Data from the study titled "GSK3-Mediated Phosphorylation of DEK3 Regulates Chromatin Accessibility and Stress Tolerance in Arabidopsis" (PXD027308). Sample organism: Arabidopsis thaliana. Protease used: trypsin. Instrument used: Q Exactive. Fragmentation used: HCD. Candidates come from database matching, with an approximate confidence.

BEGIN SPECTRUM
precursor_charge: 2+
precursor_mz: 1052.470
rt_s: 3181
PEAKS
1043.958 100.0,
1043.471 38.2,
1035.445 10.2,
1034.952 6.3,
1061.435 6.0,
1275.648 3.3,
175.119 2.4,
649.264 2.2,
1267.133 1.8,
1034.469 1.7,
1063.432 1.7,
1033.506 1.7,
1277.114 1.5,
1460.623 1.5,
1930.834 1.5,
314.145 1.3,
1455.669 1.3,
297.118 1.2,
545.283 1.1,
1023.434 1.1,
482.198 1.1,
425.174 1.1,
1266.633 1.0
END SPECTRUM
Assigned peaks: nothing assigned
Assignment: no confident match